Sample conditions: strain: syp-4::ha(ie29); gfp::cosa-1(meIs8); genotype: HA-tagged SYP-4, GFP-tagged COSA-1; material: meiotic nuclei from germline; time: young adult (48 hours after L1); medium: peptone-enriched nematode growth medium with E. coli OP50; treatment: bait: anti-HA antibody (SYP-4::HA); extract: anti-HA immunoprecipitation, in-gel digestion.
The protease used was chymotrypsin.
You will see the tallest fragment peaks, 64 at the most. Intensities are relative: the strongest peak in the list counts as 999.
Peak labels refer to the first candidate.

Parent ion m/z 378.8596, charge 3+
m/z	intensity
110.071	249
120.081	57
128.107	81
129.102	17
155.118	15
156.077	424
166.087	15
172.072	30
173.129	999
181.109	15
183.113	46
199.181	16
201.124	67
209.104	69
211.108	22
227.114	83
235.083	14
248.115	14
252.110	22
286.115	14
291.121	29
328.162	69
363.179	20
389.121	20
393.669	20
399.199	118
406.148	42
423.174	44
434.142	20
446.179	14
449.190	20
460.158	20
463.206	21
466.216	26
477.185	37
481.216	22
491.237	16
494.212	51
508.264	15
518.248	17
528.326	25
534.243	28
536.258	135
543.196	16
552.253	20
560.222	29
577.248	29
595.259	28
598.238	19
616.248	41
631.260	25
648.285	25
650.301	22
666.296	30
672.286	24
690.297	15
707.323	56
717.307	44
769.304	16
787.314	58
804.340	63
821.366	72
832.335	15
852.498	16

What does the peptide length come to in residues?
It contains 11 residues.

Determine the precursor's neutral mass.
Neutral mass = 3 × (m/z − 1.00728) = 1133.557 Da.

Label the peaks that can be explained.
y1 +H (156.08) | y2 +A (227.11) | y3 +T (328.16) | y4 +A (399.20) | y5 +H (536.26) | y6 +N (650.30) | y7 +G (707.32) | y8 +N (821.37) | b2 +SI (201.12) | y2-H2O (209.10) | y5-H2O (518.25) | y7-NH3 (690.30) | y8-NH3 (804.34) | b2-H2O (183.11) | a2 (173.13) | internal NG (172.07) | internal NH (252.11) | internal NGN (286.12) | internal NGNH (423.17) | immonium H (110.07)

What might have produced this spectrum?
SIINGNHATAH
Chance of being right: 0.99

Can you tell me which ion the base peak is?
mz=173.129; ion=a2; description=the first 2 residues (SI), charge 1+, minus CO

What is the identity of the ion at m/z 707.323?
The peak at m/z 707.323 is y7: the last 7 residues (GNHATAH), charge 1+.